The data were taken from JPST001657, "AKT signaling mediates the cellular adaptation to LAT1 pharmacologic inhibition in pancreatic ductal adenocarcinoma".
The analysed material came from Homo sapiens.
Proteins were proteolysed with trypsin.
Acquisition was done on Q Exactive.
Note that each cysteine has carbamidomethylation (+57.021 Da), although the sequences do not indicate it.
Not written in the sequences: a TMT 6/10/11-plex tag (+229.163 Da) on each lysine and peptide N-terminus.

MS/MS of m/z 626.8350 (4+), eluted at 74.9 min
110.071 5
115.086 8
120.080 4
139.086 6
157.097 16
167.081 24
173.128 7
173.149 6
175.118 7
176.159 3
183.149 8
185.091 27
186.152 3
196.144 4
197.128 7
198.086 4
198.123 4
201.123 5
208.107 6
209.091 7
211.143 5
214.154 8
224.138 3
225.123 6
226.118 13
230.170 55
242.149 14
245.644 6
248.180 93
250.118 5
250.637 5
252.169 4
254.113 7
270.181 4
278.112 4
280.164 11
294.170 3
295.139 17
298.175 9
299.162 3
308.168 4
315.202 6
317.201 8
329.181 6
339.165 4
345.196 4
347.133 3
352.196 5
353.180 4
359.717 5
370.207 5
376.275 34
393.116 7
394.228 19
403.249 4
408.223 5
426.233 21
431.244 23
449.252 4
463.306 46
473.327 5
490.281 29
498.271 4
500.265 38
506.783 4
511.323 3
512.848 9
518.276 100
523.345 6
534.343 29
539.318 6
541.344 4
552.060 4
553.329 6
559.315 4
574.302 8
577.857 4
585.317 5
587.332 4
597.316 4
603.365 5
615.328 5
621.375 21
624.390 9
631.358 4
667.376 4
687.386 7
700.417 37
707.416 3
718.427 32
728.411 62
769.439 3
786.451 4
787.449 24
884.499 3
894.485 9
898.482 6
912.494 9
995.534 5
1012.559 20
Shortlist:
#1 SNSPLPSIQLQPQS[+79.9663]PSASK (99%)
Calculated monoisotopic mass: 2503.3089 Da
Matched intensity: 69%
Bonds covered: 11 of 18
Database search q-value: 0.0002
Order not shown by the fragments: P6-S7, I8-S14
Explained peaks: internal SP-CO (157.097); internal SP-H2O (167.081); internal SI-CO (173.128); internal PL-CO (183.149); internal SP (185.091); internal QP-CO (198.123); internal SI (201.123); internal PL (211.143); internal IQ-CO (214.154); internal QP (226.118); whole tag (230.170); internal IQ (242.149); internal SPL-H2O (280.164); internal SPL (298.175); b1 (317.201); internal SIQ (329.181); y5^2+ (359.717); internal QLQ (370.207); y1 (376.275); internal PQS[+79.9663] (393.116); y6-H3PO4^2+ (394.228); a2 (403.249); internal PSIQ (426.233); b2 (431.244); y2 (463.306); a3 (490.281); b3-H2O (500.265); y8-H3PO4^2+ (506.783); b3 (518.276); y3 (534.343); internal PSIQL (539.318); a4 (587.332); b4-H2O (597.316); y4-H2O (603.365); b4 (615.328); y4 (621.375); internal PSIQLQ (667.376); y5-H2O (700.417); y5 (718.427); b5 (728.411); y6-H3PO4 (787.449); a7 (884.499); b7-H2O (894.485); b7 (912.494); y8-H3PO4 (1012.559)